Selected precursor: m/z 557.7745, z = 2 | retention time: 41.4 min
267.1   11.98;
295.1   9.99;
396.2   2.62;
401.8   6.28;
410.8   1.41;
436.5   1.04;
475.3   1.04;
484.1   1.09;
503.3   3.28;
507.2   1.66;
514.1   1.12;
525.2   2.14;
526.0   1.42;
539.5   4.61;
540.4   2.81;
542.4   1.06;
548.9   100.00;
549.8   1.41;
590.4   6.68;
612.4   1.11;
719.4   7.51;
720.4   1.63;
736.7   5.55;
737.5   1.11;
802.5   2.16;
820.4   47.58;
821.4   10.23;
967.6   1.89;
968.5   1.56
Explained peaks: 503.3 [y5], 590.4 [y6], 719.4 [y7], 820.4 [y8], 295.1 [b2], 396.2 [b3], 525.2 [b4], 802.5 [y8-H2O], 401.8 [y8-H2O(2+)], 267.1 [a2], 548.9 [prec-H2O(2+)], 720.4 [y7+i]
Candidate sequences:
1. FFTESGGLEK - secure
Molecular formula: C51H75N11O17
Precursor error: +0.2 ppm
Matched intensity: 83%
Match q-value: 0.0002
From protein: Phosphohexomutase (CD630_23180, Q185J2)
Protein's organism: Clostridioides difficile
Observed mass: 1113.534 Da

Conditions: Taxonomy: Clostridioides difficile 630. Sample conditions: strain: 630Δerm; material: cells; extract: cytosolic protein fraction; medium: brain heart infusion (BHI) complex medium; time: late exponential phase; internal standard: 15N-labelled cells grown on 15N-CDCM. The protein sample was treated with trypsin for digestion. Spectra were acquired by CID fragmentation; the instrument was LTQ Orbitrap Velos. Expect fragment mass errors of up to 0.5 m/z.